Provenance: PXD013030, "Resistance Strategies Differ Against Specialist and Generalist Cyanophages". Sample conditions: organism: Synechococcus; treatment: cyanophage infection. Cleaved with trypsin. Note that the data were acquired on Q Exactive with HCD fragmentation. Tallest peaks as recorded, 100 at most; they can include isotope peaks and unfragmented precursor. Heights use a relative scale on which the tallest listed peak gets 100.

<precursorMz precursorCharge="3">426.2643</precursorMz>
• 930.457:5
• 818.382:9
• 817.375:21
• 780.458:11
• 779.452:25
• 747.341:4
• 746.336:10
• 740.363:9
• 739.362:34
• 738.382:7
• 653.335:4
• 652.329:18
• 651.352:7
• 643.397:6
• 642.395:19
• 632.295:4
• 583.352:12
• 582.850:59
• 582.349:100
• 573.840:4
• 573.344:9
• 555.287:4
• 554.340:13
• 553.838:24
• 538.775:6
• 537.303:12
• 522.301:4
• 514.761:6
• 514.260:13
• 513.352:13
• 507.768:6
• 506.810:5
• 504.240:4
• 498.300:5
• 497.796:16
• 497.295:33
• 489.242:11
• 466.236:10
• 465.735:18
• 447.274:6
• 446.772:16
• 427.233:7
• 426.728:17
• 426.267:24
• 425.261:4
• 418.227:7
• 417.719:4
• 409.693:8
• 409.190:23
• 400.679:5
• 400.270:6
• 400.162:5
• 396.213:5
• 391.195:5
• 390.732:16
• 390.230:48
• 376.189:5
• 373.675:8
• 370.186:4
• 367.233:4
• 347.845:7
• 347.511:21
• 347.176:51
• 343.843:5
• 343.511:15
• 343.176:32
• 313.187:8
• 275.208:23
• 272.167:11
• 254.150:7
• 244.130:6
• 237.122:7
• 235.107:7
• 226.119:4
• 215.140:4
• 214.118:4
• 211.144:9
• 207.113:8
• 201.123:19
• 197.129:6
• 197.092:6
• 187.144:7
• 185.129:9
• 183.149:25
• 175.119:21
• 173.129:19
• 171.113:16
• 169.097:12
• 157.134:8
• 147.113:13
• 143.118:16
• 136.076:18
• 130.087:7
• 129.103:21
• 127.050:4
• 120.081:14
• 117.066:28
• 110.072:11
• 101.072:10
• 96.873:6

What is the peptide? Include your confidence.
  LGLTIHEIKPR, probability 0.99

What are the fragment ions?
582.349 y10^2+
582.850 y10^2+ isotope
390.230 y6^2+
497.295 y8^2+
779.452 y6
553.838 y9^2+
175.119 y1
642.395 y5
446.772 y7^2+
390.732 y6^2+ isotope
171.113 b2
497.796 y8^2+ isotope
143.118 a2
554.340 y9^2+ isotope
513.352 y4
583.352 y10^2+ 2nd isotope
110.072 imm H
780.458 y6 isotope
573.344 y10-H2O^2+
313.187 y5-NH3^2+
447.274 y7^2+ isotope
643.397 y5 isotope
400.270 y3
498.300 y8^2+ 2nd isotope
367.233 b4-H2O

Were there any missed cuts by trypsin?
None were missed.

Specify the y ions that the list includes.
y1, y3, y4, y5, y6, y7, y8, y9 and y10.

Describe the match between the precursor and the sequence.
The error is +3.7 ppm, given a calculated m/z of 426.2627.

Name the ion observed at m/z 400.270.
m/z 400.270 is identified as y3, representing the last 3 residues (KPR), charge 1+.